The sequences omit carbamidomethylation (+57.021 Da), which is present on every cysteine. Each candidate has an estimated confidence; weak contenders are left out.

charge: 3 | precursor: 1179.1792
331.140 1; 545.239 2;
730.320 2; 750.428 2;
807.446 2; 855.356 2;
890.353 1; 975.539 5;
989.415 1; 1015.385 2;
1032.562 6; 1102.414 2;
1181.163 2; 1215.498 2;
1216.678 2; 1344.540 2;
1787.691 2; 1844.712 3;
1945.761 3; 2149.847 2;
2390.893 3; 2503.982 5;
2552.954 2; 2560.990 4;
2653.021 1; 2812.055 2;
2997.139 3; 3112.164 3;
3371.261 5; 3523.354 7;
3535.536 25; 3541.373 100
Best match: DDESCPDLPHSCSCSETNEVALGPAGPPGGPGLR
Confidence: tentative
Lower-ranked matches: none in contention
Peak identities:
- 750.428: y8
- 807.446: y9
- 975.539: y11
- 1032.562: y12
- 1216.678: y14
- 2390.893: b21
- 2503.982: b22
- 2560.990: b23
- 3535.536: precursor

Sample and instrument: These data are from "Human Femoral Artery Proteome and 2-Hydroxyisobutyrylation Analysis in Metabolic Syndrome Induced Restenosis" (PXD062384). The sample analysed here came from Homo sapiens. The digesting enzyme was trypsin. MS used: timsTOF Pro. Note that fragments of known charge are reported as if singly charged.